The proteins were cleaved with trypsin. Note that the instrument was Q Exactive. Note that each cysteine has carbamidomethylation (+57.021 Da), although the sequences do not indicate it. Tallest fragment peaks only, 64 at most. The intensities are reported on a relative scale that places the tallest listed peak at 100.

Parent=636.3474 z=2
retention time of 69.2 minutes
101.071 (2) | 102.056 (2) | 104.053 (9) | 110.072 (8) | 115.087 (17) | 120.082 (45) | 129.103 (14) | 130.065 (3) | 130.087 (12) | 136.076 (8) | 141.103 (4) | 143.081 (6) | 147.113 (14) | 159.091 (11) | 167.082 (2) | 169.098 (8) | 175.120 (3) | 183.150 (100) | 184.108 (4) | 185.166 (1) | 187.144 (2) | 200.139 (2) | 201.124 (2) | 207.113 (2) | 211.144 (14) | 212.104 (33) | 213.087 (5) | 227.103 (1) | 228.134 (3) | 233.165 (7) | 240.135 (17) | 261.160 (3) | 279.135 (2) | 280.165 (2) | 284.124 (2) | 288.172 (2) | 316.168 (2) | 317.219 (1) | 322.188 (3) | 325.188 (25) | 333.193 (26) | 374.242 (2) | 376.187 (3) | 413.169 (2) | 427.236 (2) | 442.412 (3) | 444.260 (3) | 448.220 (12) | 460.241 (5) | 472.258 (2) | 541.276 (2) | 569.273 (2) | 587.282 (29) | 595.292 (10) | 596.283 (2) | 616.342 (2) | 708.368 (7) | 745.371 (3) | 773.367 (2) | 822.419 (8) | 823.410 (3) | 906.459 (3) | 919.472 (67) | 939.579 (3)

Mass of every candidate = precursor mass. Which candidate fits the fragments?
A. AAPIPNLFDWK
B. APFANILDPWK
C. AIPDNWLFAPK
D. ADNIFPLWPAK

Which one? A, AAPIPNLFDWK.

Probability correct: 0.99
Assigned peaks: 115.09 (a2); 120.08 (immonium F); 129.10 (y1-18); 130.09 (y1-17); 141.10 (int AP-28); 143.08 (b2); 147.11 (y1); 159.09 (immonium W); 169.10 (int AP); 183.15 (int PI-28); 184.11 (int PN-28); 200.14 (int NL-28); 211.14 (int PI); 212.10 (int PN); 228.13 (int NL); 233.17 (int LF-28); 240.14 (b3); 261.16 (int LF); 316.17 (y2-17); 325.19 (int IPN); 333.19 (y2); 376.19 (int LFD); 448.22 (y3); 460.24 (y7(2+)); 472.26 (int PNLF); 587.28 (int PNLFD); 595.29 (y4); 708.37 (y5); 773.37 (int PNLFDW); 822.42 (y6); 919.47 (y7)